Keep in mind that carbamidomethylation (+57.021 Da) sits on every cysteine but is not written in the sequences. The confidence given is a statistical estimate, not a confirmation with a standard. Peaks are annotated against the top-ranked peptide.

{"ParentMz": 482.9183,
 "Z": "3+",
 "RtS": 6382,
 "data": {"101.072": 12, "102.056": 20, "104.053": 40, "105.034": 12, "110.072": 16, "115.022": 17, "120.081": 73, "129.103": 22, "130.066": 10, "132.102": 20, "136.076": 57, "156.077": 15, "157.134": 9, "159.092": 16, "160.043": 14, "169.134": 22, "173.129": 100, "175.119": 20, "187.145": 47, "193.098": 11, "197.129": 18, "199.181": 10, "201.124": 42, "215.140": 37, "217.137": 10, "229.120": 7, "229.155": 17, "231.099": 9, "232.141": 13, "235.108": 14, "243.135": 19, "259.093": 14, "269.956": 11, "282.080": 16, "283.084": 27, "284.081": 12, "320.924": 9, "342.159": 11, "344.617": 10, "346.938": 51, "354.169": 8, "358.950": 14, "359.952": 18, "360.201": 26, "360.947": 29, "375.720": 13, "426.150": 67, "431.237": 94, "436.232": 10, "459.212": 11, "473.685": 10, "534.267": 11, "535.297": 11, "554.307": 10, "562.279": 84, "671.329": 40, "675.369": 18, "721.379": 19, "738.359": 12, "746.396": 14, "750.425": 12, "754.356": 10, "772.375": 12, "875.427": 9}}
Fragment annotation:
175.119 → y1 +R
232.141 → y2 +G
360.201 → y3 +Q
431.237 → y4 +A
562.279 → y5 +M
675.369 → y6 +L
746.396 → y7 +A
201.124 → b2 +TV
459.212 → b4 +EE
772.375 → b7 +IEA
173.129 → a2
101.072 → immonium Q
102.056 → immonium E
104.053 → immonium M
Potential peptides:
  TVEEIEALMAQGR (secure, 99%)
Mods: none
Calculated mass: 1445.7184 Da
Order taken from the database: T1-V2, I5-E6

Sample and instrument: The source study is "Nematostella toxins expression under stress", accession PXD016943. The sample was prepared from Nematostella vectensis. Three female polyps per tube frozen in liquid nitrogen, lysed in 8 M urea/400 mM ammonium bicarbonate, centrifuged, BCA assay; 10 µg protein analysed by LC-MS/MS on Q Exactive Plus, label-free quantification, technical triplicates. Sample details: material: whole polyps (3 females pooled); strain: North Carolina population; treatment: control (20 °C, normal conditions). The enzyme used for digestion was trypsin. Dissociation method: HCD.